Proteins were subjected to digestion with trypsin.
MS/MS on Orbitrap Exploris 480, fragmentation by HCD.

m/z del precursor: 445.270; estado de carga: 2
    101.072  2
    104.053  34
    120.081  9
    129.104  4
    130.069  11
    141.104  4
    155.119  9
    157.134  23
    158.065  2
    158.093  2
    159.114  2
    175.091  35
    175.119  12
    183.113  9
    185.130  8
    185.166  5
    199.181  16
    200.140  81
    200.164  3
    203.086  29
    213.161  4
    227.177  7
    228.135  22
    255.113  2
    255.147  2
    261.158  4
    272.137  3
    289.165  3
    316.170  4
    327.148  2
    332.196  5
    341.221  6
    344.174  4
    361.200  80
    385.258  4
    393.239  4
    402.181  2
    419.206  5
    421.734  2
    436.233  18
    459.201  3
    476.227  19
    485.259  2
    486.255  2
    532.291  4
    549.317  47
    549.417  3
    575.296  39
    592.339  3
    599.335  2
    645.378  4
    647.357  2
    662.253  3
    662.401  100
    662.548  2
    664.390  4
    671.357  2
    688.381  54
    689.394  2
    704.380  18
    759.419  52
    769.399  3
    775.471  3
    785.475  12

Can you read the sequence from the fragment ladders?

For the precursor at m/z 445.270 in charge state 2+, the neutral mass is 888.525 Da.

Start at 19.018 (water plus a proton) and follow the y series from the C-terminus:
y1 175.119: +156.101 = R
y2 289.165: +114.046 = N
y3 436.233: +147.068 = F
y4 549.317: +113.084 = L/I
y5 662.401: +113.084 = L/I
From the final y ion to the full peptide (MH+): 227.13 = a gap that could be A + R, or L/I + N, or Q + V

b ladder (N-terminus first), start = proton (1.007):
b2 228.135: +227.128 = a gap that could be A + R, or L/I + N, or Q + V
b3 341.221: +113.086 = L/I

That gives [227.128 Da]LLFNR; these steps do not settle the rest. L is written for L/I.

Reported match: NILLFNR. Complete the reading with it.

227.128 = NI (calculated 227.127)
Whole peptide: calculated 888.518 Da, measured 888.525.

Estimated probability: 0.99
Annotation:
175.119: y1
289.165: y2
436.233: y3
549.317: y4
662.401: y5
228.135: b2
341.221: b3
158.093: y1-NH3
272.137: y2-NH3
419.206: y3-NH3
532.291: y4-NH3
645.378: y5-NH3
200.140: a2
120.081: immonium F
Another precursor seems to contribute: MAIVDWR (2+), giving b2 203.086, b3 316.170, y2 361.200, y3 476.227, y4 575.296, y5 688.381, y6 759.419